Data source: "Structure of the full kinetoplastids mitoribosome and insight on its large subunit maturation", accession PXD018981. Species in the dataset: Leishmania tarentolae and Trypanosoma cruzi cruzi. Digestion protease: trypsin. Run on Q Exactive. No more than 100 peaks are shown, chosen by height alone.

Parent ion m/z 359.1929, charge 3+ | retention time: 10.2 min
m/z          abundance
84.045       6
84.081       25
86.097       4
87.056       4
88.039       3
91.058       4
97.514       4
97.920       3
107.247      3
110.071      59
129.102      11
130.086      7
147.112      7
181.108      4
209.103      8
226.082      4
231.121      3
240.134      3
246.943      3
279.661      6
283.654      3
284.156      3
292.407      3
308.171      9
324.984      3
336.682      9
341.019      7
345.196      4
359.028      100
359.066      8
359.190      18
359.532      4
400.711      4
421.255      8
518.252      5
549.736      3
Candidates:
  HAVLHNQEK: 0.99
Elemental formula: C46H74N16O14 | Theoretical neutral mass: 1074.5570 Da | Mass error: -0.2 ppm | Backbone bonds with an ion: 7 of 8 | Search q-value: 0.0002 | Residues the ladder does not order: H1-A2
Assigned peaks: 84.045 -> immonium E-18, 84.081 -> immonium K-17, 86.097 -> immonium L/I, 87.056 -> immonium N, 110.071 -> immonium H, 129.102 -> y_1-18, 130.086 -> y_1-17, 147.112 -> y_1, 181.108 -> a_2, 209.103 -> b_2, 279.661 -> b_5^2, 308.171 -> b_3, 336.682 -> b_6^2, 359.190 -> precursor^3, 400.711 -> b_7^2, 421.255 -> b_4, 518.252 -> y_4